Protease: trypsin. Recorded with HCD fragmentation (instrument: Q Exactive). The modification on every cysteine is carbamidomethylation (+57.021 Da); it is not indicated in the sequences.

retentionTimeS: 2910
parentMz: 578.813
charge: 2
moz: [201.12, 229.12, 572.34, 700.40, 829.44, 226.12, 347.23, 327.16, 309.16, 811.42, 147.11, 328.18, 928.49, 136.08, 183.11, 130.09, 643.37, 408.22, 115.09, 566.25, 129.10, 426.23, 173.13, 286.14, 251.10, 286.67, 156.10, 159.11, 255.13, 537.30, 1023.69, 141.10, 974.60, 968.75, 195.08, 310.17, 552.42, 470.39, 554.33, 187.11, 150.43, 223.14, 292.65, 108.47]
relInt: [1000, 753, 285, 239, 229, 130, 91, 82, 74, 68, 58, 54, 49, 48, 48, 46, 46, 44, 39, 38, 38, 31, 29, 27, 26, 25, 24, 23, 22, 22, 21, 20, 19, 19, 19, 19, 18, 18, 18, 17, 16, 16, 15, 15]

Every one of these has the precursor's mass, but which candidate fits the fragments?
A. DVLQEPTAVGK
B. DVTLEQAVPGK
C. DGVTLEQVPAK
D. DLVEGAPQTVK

Choose D, DLVEGAPQTVK. Compare the matched b and y ions: 5 for A, 1 for B, 1 for C and 9 for D.

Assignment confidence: 0.99
Peak assignments:
129.10 → y_1-H2O
130.09 → y_1-NH3
147.11 → y_1
201.12 → a_2
226.12 → int PQ
229.12 → b_2
286.14 → int VEG
286.67 → y_5^2+
309.16 → int PQT-H2O
310.17 → b_3-H2O
327.16 → int PQT
328.18 → b_3
347.23 → y_3
426.23 → int PQTV
554.33 → y_5-H2O
572.34 → y_5
643.37 → y_6
700.40 → y_7
811.42 → y_8-H2O
829.44 → y_8